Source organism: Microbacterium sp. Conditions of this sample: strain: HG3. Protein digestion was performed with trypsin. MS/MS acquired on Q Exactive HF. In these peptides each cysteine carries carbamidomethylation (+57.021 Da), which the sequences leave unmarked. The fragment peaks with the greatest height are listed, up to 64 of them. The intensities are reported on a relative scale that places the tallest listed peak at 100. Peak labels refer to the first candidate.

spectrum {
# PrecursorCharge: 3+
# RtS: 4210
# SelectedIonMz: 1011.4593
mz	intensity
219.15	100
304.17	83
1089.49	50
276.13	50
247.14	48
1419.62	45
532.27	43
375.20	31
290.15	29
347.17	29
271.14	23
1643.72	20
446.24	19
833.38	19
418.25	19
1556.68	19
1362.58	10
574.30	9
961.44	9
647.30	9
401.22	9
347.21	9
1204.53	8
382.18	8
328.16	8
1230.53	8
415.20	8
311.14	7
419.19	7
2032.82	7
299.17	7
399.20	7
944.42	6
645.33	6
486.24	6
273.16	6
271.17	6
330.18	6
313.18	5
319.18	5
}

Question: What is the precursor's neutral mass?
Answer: Using (m/z − 1.00728) × 3, the mass is 3031.356 Da.

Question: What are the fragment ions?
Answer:
ion	m/z
y2	290.15
y3	419.19
y4	532.27
y5	647.30
y6	833.38
y7	961.44
y9	1089.49
y10	1204.53
y12	1362.58
y13	1419.62
y14	1556.68
y15	1643.72
b2	247.14
b3	304.17
b4	375.20
b5	446.24
b6	574.30
b7	645.33
y7-17	944.42
a2	219.15
a5	418.25
int(AAQ)	271.14
int(FGA)	276.13
int(GAAQ)	328.16
int(FGAA)	347.17

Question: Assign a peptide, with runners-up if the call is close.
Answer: VFGAAQALQDESTASHGSADGAQWDLEDR, 0.99

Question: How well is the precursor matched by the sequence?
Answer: Calculated m/z 1011.4587 implies an error of +0.6 ppm.

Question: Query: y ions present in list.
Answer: y2, y3, y4, y5, y6, y7, y9, y10, y12, y13, y14 and y15.

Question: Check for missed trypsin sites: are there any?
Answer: None were missed.

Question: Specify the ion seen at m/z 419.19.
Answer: m/z 419.19 corresponds to y3, i.e. the last 3 residues (EDR), charge 1+.